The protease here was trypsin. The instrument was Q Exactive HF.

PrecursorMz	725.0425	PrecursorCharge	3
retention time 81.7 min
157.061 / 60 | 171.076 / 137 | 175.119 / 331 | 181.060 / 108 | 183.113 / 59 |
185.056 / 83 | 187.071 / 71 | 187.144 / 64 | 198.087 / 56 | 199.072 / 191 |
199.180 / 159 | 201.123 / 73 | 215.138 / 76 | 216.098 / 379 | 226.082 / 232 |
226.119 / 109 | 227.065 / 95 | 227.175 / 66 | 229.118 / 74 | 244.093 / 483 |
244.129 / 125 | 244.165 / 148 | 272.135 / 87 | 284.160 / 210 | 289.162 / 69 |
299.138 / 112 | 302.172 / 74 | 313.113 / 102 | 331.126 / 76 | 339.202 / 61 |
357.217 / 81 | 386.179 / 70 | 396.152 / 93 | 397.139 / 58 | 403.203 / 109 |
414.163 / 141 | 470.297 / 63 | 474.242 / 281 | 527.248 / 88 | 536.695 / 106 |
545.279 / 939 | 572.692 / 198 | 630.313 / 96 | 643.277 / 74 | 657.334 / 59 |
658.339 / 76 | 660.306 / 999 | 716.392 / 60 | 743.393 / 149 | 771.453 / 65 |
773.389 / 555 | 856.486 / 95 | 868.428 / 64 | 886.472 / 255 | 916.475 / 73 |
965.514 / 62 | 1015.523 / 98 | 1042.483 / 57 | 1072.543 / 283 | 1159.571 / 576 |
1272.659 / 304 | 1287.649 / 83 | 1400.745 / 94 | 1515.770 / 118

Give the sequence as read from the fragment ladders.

The precursor m/z of 725.0425 at charge 3+ translates to a neutral mass of 2172.106 Da.

y ladder from the C-terminus, baseline water + proton = 19.018:
y1 175.119: +156.101 = R
y2 289.162: +114.043 = N
y3 403.203: +114.041 = N
y4 474.242: +71.039 = A
y5 545.279: +71.037 = A
y6 660.306: +115.027 = D
y7 773.389: +113.083 = L/I
y8 886.472: +113.083 = L/I
y9 1015.523: +129.051 = E
y10 1072.543: +57.020 = G
y11 1159.571: +87.028 = S
y12 1272.659: +113.088 = L/I
y14 1515.770: +243.111 = tentatively D + K, or G + W, order unknown
Beyond the last y ion, up to the whole peptide (MH+): 657.34 = a stretch that the mass alone does not identify

The b series is read from the N-terminus and starts from a proton (1.007):
b2 244.093: +243.086 = tentatively D + Q, or E + N, or G + W, order unknown
b3 331.126: +87.033 = S
b? 658.339: +327.213 = a stretch that the mass alone does not identify
b? 1287.649: +629.310 = a stretch that the mass alone does not identify
b? 1400.745: +113.096 = L/I

These singly charged ions give only part of the sequence: <gap 243.086>S<gap 327.213><gap 243.111>LSGELLDAANNR. Any L could be I.

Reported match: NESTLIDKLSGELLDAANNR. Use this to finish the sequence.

NE accounts for the 243.086 gap (calc. 243.086).
TLI accounts for the 327.213 gap (calc. 327.216).
DK accounts for the 243.111 gap (calc. 243.122).
Calculated mass 2172.102 Da; observed 2172.106 Da.

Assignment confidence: 99%
Fragment matches: 660.306 is y6+, 545.279 is y5+, 1159.571 is y11+, 773.389 is y7+, 244.093 is b2+, 216.098 is a2+, 175.119 is y1+, 1272.659 is y12+, 1072.543 is y10+, 474.242 is y4+, 886.472 is y8+, 226.082 is b2-H2O+, 284.160 is STL-H2O internal, 199.180 is LI-CO internal, 414.163 is b4-H2O+, 244.129 is DK internal, 1515.770 is y14+, 403.203 is y3+, 313.113 is b3-H2O+, 1015.523 is y9+, 227.065 is b2-NH3+, 1400.745 is b13+, 527.248 is b5-H2O+, 272.135 is y2-NH3+, 1287.649 is b12+, 215.138 is TL internal, 331.126 is b3+, 658.339 is b6+, 229.118 is ID internal, 302.172 is STL internal, 643.277 is y6-NH3+, 201.123 is LS internal, 187.071 is GE internal, 386.179 is y3-NH3+, 289.162 is y2+, 227.175 is LI internal, 187.144 is TL-CO internal, 470.297 is LIDK internal, 965.514 is y18++, 183.113 is LS-H2O internal